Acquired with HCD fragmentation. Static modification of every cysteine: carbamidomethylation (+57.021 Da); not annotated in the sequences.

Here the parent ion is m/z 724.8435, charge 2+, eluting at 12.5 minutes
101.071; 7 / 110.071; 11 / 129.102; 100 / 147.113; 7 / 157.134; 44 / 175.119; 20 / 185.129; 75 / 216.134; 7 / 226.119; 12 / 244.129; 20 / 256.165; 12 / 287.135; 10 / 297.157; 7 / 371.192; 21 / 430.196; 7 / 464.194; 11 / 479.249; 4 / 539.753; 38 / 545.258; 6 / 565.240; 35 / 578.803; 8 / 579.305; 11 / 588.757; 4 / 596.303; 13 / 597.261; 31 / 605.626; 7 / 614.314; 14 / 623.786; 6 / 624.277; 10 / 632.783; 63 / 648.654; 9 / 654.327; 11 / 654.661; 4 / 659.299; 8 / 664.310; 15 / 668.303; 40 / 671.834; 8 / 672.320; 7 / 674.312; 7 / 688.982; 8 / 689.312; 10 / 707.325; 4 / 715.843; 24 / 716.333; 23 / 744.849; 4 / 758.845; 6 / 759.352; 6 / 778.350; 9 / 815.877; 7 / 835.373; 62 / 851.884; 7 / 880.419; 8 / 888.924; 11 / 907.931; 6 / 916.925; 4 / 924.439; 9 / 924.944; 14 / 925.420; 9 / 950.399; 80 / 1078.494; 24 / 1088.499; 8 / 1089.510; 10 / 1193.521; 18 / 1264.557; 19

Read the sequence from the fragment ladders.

Taking the precursor at m/z 724.8435 with its charge of 2+, we get a neutral mass of 1447.672 Da.

y series | from C-terminus | start H2O + H+ (19.018):
y1 175.119: +156.101 = R
y3 464.194: +289.075 = a gap, perhaps C(+57.02) + E
y4 565.240: +101.046 = T
y5 664.310: +99.070 = V
y6 778.350: +114.040 = N
y7 835.373: +57.023 = G
y8 950.399: +115.026 = D
y9 1078.494: +128.095 = K
y10 1193.521: +115.027 = D
y11 1264.557: +71.036 = A
End of the y ladder to MH+: 184.12 = a gap, perhaps A + L/I

b ions, from the N-terminus, starting at a proton (1.007):
b2 185.129: +184.122 = a gap, perhaps A + L/I
b3 256.165: +71.036 = A
b4 371.192: +115.027 = D
b6 614.314: +243.122 = a gap, perhaps D + K, or R + S

Combined: [184.122]ADKDGNVT[289.075]R. These steps give only the mass of each gap.

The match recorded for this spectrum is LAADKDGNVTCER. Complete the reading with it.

184.122 Da is LA, whose residues add up to 184.121.
289.075 Da is C(cam)E, whose residues add up to 289.073.
Total: 1447.673 Da calculated, 1447.672 Da from the precursor.

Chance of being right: 99%
Peak identities: y(1) = 175.12, y(3) = 464.19, y(4) = 565.24, y(5) = 664.31, y(6) = 778.35, y(7) = 835.37, y(8) = 950.40, y(9) = 1078.49, y(9)(2+) = 539.75, y(10) = 1193.52, y(10)(2+) = 597.26, y(11) = 1264.56, y(11)(2+) = 632.78, y(12)(2+) = 668.30, b(2) = 185.13, b(3) = 256.17, b(4) = 371.19, b(6) = 614.31, y(2)-NH3 = 287.14, y(12)-H2O(2+) = 659.30, b(6)-H2O = 596.30, a(2) = 157.13, precursor-H2O(2+) = 715.84, precursor-NH3(2+) = 716.33, internal DK-CO = 216.13, internal DK = 244.13, internal ADKD = 430.20